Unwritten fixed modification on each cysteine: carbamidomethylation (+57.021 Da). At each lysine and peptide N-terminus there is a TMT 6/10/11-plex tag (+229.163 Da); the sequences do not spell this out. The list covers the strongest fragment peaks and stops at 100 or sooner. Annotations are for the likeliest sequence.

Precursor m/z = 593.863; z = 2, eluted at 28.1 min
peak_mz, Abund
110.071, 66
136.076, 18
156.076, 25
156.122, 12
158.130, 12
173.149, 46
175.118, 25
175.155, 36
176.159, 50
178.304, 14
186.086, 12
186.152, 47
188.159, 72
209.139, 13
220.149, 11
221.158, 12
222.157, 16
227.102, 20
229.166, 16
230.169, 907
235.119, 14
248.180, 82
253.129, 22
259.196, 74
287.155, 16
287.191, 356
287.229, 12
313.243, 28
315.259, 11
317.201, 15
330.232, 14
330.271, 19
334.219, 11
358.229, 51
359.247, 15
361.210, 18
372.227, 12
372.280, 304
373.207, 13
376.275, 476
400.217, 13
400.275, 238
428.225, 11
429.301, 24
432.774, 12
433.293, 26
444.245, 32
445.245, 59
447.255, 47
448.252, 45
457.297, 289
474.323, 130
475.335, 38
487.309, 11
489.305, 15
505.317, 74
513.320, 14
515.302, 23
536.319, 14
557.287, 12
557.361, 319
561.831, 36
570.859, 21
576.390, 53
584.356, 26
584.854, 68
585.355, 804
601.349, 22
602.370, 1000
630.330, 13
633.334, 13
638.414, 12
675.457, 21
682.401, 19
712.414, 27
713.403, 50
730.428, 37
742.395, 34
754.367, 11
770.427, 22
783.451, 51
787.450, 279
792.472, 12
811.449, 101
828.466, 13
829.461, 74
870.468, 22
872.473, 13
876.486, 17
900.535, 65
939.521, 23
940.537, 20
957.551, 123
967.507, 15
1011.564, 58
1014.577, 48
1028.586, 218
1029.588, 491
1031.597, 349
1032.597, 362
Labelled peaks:
376.275 → y1 +K
505.317 → y2 +E
602.370 → y3 +P
730.428 → y4 +Q
787.450 → y5 +G
900.535 → y6 +I
287.191 → b1 +G
400.275 → b2 +I
457.297 → b3 +G
585.355 → b4 +Q
682.401 → b5 +P
811.449 → b6 +E
359.247 → y1-NH3
487.309 → y2-H2O
584.356 → y3-H2O
712.414 → y4-H2O
713.403 → y4-NH3
770.427 → y5-NH3
259.196 → a1
372.280 → a2
429.301 → a3
557.361 → a4
783.451 → a6
584.854 → precursor-H2O++
186.086 → int. GQ
227.102 → int. PE
230.169 → whole tag
Best hit: GIGQPEK, 0.99
Modifications: only the fixed ones; Elemental formula: C47[13C]8H93N11[15N]2O15; Calculated monoisotopic mass: 1185.7123 Da; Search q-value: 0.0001; Measured neutral mass: 1185.711 Da

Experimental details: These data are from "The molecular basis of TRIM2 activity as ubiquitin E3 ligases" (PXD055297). The study covers Homo sapiens and Mus musculus. Sample details: method: TMT isobaric labelling, high pH reversed-phase fractionation, nanoLC-MS/MS DDA; fraction: fraction 11. Proteins were digested with trypsin. Fragmentation was done with HCD.